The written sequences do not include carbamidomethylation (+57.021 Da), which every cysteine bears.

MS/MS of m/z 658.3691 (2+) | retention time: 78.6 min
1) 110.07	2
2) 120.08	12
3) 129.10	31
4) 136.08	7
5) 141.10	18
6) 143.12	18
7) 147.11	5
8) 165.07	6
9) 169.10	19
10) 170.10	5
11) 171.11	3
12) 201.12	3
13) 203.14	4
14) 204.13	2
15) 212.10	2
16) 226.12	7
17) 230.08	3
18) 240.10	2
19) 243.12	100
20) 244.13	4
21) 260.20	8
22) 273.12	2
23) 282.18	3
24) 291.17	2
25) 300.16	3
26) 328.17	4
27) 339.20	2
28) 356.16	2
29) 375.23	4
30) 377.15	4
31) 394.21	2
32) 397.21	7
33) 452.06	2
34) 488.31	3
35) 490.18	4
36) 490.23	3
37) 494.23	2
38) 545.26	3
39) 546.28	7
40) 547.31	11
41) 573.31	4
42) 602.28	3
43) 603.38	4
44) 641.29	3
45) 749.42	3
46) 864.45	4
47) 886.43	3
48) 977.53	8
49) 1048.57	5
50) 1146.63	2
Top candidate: GIPALDNFLDKL
Confidence in the match: 99%
Molecular formula: C61H98N14O18 | Calculated mass: 1314.7184 Da | Share of listed intensity explained: 20% | Cleavages seen: 8 of 11 | Protein match: Elongation factor 2 (EEF2, F6UUS3) | Species: Equus caballus | Observed mass: 1314.724 Da | Residues the ladder does not order: G1-I2, N7-F8, K11-L12
Peak labels:
F immonium: 120.08
a2: 143.12
b2: 171.11
y2: 260.20
b4: 339.20
y3: 375.23
y4: 488.31
y10^2: 573.31
y6: 749.42
y7: 864.45
y8: 977.53
y9: 1048.57

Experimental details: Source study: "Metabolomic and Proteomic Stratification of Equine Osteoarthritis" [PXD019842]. Source species: Equus caballus. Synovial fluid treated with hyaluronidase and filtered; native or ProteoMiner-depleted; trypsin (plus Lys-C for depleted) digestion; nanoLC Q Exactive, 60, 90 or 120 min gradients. Experimental condition: material: synovial fluid; extract: ProteoMiner depleted. Protease: trypsin. The mass spectrometer was Q Exactive.